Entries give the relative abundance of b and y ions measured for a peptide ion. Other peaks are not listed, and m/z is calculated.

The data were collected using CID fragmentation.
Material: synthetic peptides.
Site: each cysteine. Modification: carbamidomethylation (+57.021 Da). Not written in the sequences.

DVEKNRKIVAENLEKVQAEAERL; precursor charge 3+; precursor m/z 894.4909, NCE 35
<pre>
288.203[5] y2
344.145[1] b3
417.246[4] y3
435.743[1] b7^2
458.248[1] y8^2
472.240[1] b4
488.283[24] y4
492.285[2] b8^2
522.296[14] y9^2
541.819[5] b9^2
577.338[7] b10^2
586.283[5] b5
586.817[5] y10^2
617.325[19] y5
641.859[10] b11^2
643.359[6] y11^2
688.362[43] y6
698.881[16] b12^2
700.381[22] y12^2
742.384[10] b6
755.423[38] b13^2
764.902[8] y13^2
800.420[21] y14^2
816.421[83] y7
819.944[66] b14^2
849.955[9] y15^2
870.479[8] b7
883.992[23] b15^2
906.497[2] y16^2
915.489[100] y8
933.526[61] b16^2
970.544[5] y17^2
983.563[13] b8
997.555[35] b17^2
1033.074[20] b18^2
1043.584[47] y9
1048.595[6] y18^2
1082.632[17] b9
1097.595[37] b19^2
1105.616[8] y19^2
1133.114[4] b20^2
1153.669[9] b10
1169.664[4] y20^2
1172.627[41] y10
1197.635[19] b21^2
1234.185[4] y21^2
1275.685[1] b22^2
1282.711[19] b11
1283.719[12] y22^2
1285.711[11] y11
1396.754[5] b12
1399.754[8] y12
1509.838[3] b13
1528.797[2] y13
1599.834[3] y14
1638.881[6] b14
1698.902[1] y15
1766.976[1] b15
</pre>

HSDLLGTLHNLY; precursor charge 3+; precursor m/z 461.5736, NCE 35
<pre>
182.081[26] y1
225.098[1] b2
227.108[2] b4^2
283.650[3] b5^2
295.165[2] y2
312.161[1] b6^2
330.179[1] y5^2
340.125[2] b3
362.685[3] b7^2
380.703[2] y6^2
409.208[8] y3
409.214[8] y7^2
419.227[1] b8^2
453.209[23] b4
465.756[1] y8^2
487.756[1] b9^2
522.298[1] y9^2
544.778[5] b10^2
546.267[2] y4
566.293[7] b5
601.320[100] b11^2
623.315[2] b6
623.327[2] y11^2
659.351[3] y5
724.362[1] b7
760.399[1] y6
817.420[4] y7
837.446[1] b8
1088.548[1] b10
</pre>

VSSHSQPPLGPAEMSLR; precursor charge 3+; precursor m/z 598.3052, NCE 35
<pre>
175.119[3] y1
187.108[1] b2
188.121[1] y3^2
206.103[1] b4^2
274.140[2] b3
288.203[4] y2
318.163[1] y5^2
353.681[5] y6^2
362.175[5] b7^2
375.235[15] y3
402.208[78] y7^2
410.701[10] b8^2
411.199[7] b4
430.718[51] y8^2
467.243[44] b9^2
487.260[32] y9^2
495.754[66] b10^2
498.231[4] b5
506.276[21] y4
535.787[11] y10^2
544.280[9] b11^2
579.799[41] b12^2
584.313[100] y11^2
626.289[38] b6
635.318[27] y5
644.320[14] b13^2
648.342[1] y12^2
706.355[20] y6
709.840[8] b14^2
723.342[23] b7
753.356[6] b15^2
760.388[1] y14^2
803.408[55] y7
809.898[4] b16^2
820.395[2] b8
860.429[48] y8
933.479[31] b9
973.514[6] y9
990.500[31] b10
1070.566[3] y10
1087.553[1] b11
1158.590[1] b12
1167.619[1] y11
</pre>

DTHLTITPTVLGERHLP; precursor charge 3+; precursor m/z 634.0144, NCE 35
<pre>
183.610[1] y3^2
217.082[1] b2
229.155[4] y2
234.116[1] b4^2
261.661[3] y4^2
326.182[1] y5^2
341.182[2] b6^2
354.141[20] b3
366.214[2] y3
391.706[1] b7^2
411.235[5] y7^2
440.232[3] b8^2
467.225[21] b4
490.756[2] b9^2
511.293[7] y9^2
522.315[9] y4
540.290[8] b10^2
568.273[14] b5
610.343[20] y11^2
625.343[6] b12^2
651.357[9] y5
666.885[8] y12^2
681.357[9] b6
708.379[35] y6
717.409[100] y13^2
767.915[6] b14^2
773.951[26] y14^2
782.404[9] b7
821.463[16] y7
842.481[7] y15^2
879.457[14] b8
920.531[3] y8
980.505[3] b9
1021.579[1] y9
1079.573[4] b10
1118.632[3] y10
1192.657[1] b11
1219.679[1] y11
1249.679[1] b12
1332.763[1] y12
1378.721[1] b13
1433.811[1] y13
1534.822[1] b14
</pre>

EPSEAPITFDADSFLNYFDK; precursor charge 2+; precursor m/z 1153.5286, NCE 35
<pre>
409.208[6] y3
443.177[1] b4
514.214[7] b5
572.271[12] y4
610.285[1] y10^2
611.267[1] b6
667.799[1] y11^2
686.314[23] y5
724.351[4] b7
741.333[1] y12^2
791.857[1] y13^2
799.398[27] y6
825.399[3] b8
848.399[1] y14^2
896.925[60] y15^2
946.467[12] y7
972.467[5] b9
996.965[1] y17^2
1033.499[39] y8
1087.494[7] b10
1089.007[5] y19^2
1158.531[1] b11
1219.563[33] y10
1273.558[8] b12
1334.590[58] y11
1360.590[1] b13
1481.658[42] y12
1507.659[4] b14
1582.706[87] y13
1620.743[4] b15
1695.790[4] y14
1734.786[2] b16
1792.843[100] y15
1863.880[10] y16
1897.849[1] b17
1992.923[1] y17
</pre>

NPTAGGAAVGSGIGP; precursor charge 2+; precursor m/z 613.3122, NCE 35
<pre>
173.092[4] y2
212.103[1] b2
286.176[4] y3
313.151[1] b3
343.198[6] y4
384.188[3] b4
430.230[5] y5
441.209[2] b5
487.251[56] y6
498.231[4] b6
569.268[15] b7
586.320[22] y7
640.305[17] b8
657.357[11] y8
728.394[2] y9
739.373[67] b9
785.415[2] y10
796.395[9] b10
842.437[10] y11
883.427[15] b11
913.474[4] y12
940.448[11] b12
1014.521[1] y13
1053.532[100] b13
1110.554[27] b14
1111.574[16] y14
</pre>

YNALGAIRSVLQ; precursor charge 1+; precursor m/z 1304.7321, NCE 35
<pre>
446.261[1] y4
462.235[1] b4
519.256[1] b5
590.293[4] b6
602.362[5] y5
703.377[3] b7
715.446[3] y6
786.483[2] y7
843.505[8] y8
859.478[33] b8
946.510[13] b9
956.589[7] y9
1027.626[16] y10
1045.579[20] b10
1141.669[14] y11
1158.663[100] b11
</pre>

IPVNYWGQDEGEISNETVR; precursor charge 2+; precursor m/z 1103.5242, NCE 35
<pre>
310.213[1] b3
375.235[6] y3
424.255[4] b4
502.754[1] y9^2
504.278[4] y4
567.275[1] y10^2
587.319[11] b5
618.321[12] y5
705.353[53] y6
717.329[2] y13^2
773.398[16] b6
810.368[7] y14^2
818.437[34] y7
830.420[6] b7
891.900[3] y15^2
947.479[7] y8
948.922[7] y16^2
958.478[9] b8
998.456[2] y17^2
1004.501[40] y9
1046.982[39] y18^2
1073.505[35] b9
1133.543[40] y10
1202.548[11] b10
1248.570[33] y11
1259.569[3] b11
1376.629[13] y12
1388.612[16] b12
1433.650[100] y13
1501.696[16] b13
1588.728[2] b14
1619.730[46] y14
1702.771[2] b15
1782.793[15] y15
1831.813[3] b16
1896.836[9] y16
1932.861[1] b17
1995.904[4] y17
</pre>

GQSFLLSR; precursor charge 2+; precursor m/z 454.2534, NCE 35
<pre>
175.119[3] y1
186.087[34] b2
262.151[24] y2
273.119[12] b3
318.197[1] y5^2
361.713[1] y6^2
375.235[21] y3
420.188[7] b4
425.743[4] y7^2
488.319[21] y4
533.272[11] b5
635.388[30] y5
646.356[19] b6
722.420[100] y6
733.388[4] b7
850.478[1] y7
</pre>

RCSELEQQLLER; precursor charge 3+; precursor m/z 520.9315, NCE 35
<pre>
175.119[9] y1
209.126[1] y3^2
265.668[2] y4^2
267.110[1] b4^2
304.162[29] y2
317.139[1] b2
323.652[6] b5^2
329.698[5] y5^2
388.174[31] b6^2
393.727[19] y6^2
404.171[1] b3
417.246[61] y3
452.203[43] b7^2
458.248[9] y7^2
514.790[12] y8^2
530.330[35] y4
533.214[14] b4
572.774[100] b9^2
579.312[1] y9^2
622.828[2] y10^2
629.316[52] b10^2
646.298[15] b5
658.388[25] y5
693.838[19] b11^2
775.340[21] b6
786.447[16] y6
903.399[5] b7
915.489[2] y7
1031.458[2] b8
</pre>

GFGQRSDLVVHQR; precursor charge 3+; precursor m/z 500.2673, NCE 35
<pre>
175.119[2] y1
205.097[4] b2
220.622[18] y3^2
262.119[1] b3
270.156[22] y4^2
303.178[19] y2
317.159[1] b6^2
319.690[11] y5^2
374.672[2] b7^2
376.232[43] y6^2
390.177[1] b4
431.214[8] b8^2
433.746[1] y7^2
440.236[69] y3
477.262[1] y8^2
480.749[11] b9^2
530.283[5] b10^2
539.305[88] y4
546.278[3] b5
555.312[4] y9^2
598.812[16] b11^2
619.342[5] y10^2
633.310[1] b6
638.373[21] y5
647.852[100] y11^2
662.841[6] b12^2
748.337[30] b7
751.457[3] y6
861.421[28] b8
866.484[1] y7
953.516[1] y8
960.490[25] b9
1059.558[7] b10
</pre>